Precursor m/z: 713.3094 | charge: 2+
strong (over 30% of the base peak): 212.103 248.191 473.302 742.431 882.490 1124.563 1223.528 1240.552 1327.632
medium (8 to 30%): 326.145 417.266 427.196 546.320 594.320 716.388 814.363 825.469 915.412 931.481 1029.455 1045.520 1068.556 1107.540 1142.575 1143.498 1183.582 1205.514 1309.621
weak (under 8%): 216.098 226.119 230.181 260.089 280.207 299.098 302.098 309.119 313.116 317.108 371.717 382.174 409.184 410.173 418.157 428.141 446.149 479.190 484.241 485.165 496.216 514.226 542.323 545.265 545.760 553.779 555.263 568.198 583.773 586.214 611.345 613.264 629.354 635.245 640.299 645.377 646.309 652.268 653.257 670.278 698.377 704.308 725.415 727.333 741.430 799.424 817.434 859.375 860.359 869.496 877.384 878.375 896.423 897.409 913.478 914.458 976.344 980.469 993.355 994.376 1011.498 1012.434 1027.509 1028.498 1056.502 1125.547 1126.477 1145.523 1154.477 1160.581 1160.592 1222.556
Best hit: SGDGEGT[Phospho]PVEHVR[Label:13C(6)]
Conf.: very high
Other contenders: none in contention
Modifications: phosphorylation on T7 and a heavy SILAC label on R13
Formula: C48[13C]6H87N18O25P
Bond coverage: 8 of 12
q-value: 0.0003
Protein: Cytoplasmic FMR1-interacting protein 1 (CYFIP1, Q7L576)
Species: Homo sapiens
Annotated peaks:
* 260.089 = b3
* 280.207 = y2
* 299.098 = b4-H2O
* 302.098 = int(DGE)
* 317.108 = b4
* 371.717 = y6++
* 417.266 = y3
* 418.157 = a5
* 428.141 = b5-H2O
* 446.149 = b5
* 485.165 = b6-H2O
* 546.320 = y4
* 555.263 = y9++
* 583.773 = y10++
* 586.214 = b7-H3PO4
* 645.377 = y5
* 704.308 = parent-H2O++
* 725.415 = y6-NH3
* 742.431 = y6
* 825.469 = y7-H3PO4
* 882.490 = y8-H3PO4
* 980.469 = y8
* 1068.556 = y10-H3PO4
* 1183.582 = y11-H3PO4

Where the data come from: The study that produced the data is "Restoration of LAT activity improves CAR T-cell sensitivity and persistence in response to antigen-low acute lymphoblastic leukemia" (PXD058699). The sample is from Homo sapiens. enzyme=trypsin. Acquired on Q Exactive HF-X. The peak lists were processed by MaxQuant, which moves fragments of known charge to their 1+ m/z.